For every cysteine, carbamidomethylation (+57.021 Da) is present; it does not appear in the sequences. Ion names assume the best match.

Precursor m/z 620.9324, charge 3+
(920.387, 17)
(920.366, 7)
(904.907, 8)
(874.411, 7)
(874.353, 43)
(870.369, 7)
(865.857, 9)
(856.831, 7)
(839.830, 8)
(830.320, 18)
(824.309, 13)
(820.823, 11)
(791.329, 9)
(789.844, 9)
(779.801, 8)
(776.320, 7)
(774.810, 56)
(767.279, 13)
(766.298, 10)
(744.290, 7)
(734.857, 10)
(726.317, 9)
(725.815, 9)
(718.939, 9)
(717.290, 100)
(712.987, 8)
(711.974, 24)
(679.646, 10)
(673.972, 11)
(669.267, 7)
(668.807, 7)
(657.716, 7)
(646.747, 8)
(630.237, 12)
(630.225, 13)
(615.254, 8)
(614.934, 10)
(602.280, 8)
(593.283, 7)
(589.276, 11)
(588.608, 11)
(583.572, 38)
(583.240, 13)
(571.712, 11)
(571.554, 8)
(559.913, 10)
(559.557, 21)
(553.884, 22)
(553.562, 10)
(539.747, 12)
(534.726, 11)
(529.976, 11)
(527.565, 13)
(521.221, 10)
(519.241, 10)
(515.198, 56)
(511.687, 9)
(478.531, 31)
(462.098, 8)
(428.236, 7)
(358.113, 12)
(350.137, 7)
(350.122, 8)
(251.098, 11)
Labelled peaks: {"515.198": "y3 +PY(+79.97)R", "630.225": "y4 +D", "767.279": "y5 +H", "824.309": "y6 +G", "717.290": "y10++", "774.810": "y11++ +D", "559.557": "y12+++ +Q", "874.353": "y13++ +A", "519.241": "b8++", "920.366": "y7-NH3", "766.298": "y11-NH3++", "830.320": "y12-NH3++", "614.934": "prec-H2O+++", "615.254": "prec-NH3+++"}
Top hit: LAQDPY(+79.97)RLGHDPY(+79.97)R (0.99)
Modifications: phosphorylation on Y6 and phosphorylation on Y13
Formula: C76H115N23O28P2
Monoisotopic mass: 1859.7757 Da
Cleavages seen: 8 of 13
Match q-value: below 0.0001
Taxon: Homo sapiens
Observed mass: 1859.775 Da
Order taken from the database: P5-L8, P12-R14

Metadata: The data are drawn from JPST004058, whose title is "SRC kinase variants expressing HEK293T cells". Sample from Homo sapiens. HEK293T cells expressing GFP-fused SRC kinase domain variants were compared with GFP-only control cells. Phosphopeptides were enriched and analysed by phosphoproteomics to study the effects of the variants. Recorded for this sample: strain: HEK293T; material: cell lysate; extract: TiO2 phosphopeptide enrichment. The proteins were cleaved with trypsin.